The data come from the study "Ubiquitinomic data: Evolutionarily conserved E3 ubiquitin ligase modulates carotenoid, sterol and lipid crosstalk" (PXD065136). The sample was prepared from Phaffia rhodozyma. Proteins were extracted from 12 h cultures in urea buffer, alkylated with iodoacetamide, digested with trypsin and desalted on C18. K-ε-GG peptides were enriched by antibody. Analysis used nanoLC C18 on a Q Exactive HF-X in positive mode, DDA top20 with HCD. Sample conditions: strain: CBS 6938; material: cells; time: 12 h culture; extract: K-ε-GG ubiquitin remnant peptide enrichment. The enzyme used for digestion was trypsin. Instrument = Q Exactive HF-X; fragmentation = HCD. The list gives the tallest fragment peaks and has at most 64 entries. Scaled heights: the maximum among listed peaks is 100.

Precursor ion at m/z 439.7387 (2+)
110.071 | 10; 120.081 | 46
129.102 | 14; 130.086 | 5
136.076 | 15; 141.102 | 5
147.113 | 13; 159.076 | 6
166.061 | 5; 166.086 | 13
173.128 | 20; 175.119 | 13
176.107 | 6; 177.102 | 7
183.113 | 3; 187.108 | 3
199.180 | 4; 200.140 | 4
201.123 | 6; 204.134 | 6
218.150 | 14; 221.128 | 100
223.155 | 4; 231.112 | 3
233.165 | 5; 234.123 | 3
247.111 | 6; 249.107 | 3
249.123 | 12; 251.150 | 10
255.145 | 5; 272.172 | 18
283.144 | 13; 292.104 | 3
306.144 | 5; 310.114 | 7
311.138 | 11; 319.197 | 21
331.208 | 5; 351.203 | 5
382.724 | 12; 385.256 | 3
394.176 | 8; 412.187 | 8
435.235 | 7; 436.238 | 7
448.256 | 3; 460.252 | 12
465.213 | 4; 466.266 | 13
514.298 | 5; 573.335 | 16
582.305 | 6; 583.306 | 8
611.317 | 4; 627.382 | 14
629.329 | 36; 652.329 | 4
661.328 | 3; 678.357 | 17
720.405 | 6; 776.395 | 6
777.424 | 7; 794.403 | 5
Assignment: TGFLEVGR
Chance of being right: 95%
Not ruled out: TGFLDAVR [5%]
Mods: none; Elemental formula: C39H63N11O12; Calculated monoisotopic mass: 877.4658 Da; Mass error: -3.3 ppm; Share of listed intensity explained: 23%; Bond coverage: 6 of 7; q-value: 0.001; Protein match: Predicted mitochondrial carrier protein (A0A0F7SEZ0); Protein positions: 179-186
Ion assignments, taking the likeliest candidate:
- 120.081: imm. F
- 159.076: b2
- 175.119: y1
- 306.144: b3
- 331.208: y3
- 460.252: y4
- 573.335: y5
- 629.329: b6-H2O
- 720.405: y6
- 777.424: y7
Probably mixed in: TFYFTAK (2+, m/z 439.23): y1 147.113, y2 218.150, b2 249.123, y3 319.197, b3 412.187, y4 466.266, y6 776.395